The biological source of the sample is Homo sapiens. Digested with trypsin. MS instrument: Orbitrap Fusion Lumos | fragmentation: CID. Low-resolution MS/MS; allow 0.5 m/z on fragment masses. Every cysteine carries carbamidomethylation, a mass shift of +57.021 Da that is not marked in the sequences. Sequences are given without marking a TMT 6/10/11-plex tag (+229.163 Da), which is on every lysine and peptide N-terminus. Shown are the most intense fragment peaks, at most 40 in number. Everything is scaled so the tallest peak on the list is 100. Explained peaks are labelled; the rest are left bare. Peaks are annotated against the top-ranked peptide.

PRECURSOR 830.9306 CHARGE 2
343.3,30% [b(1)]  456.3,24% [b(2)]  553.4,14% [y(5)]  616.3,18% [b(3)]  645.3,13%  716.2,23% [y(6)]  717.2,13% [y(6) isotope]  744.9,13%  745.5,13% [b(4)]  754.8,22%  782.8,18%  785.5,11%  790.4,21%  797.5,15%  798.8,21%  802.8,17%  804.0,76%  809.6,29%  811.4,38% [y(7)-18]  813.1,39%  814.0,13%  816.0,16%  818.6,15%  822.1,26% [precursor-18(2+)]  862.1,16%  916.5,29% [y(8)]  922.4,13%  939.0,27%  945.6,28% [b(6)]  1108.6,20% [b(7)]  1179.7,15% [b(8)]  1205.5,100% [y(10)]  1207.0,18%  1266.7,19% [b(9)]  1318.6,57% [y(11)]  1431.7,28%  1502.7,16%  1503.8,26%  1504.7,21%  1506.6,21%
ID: LICESLYASGYR, secure, 99%
Chemical formula: C71[13C]4H118N17[15N]O22S
Calculated mass: 1659.8493 Da
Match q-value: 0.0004
Source protein: Nucleolar pre-ribosomal-associated protein 1 (URB1, O60287)
Residues: 134-145
Residues whose order the peaks leave open: S5-L6, G10-R12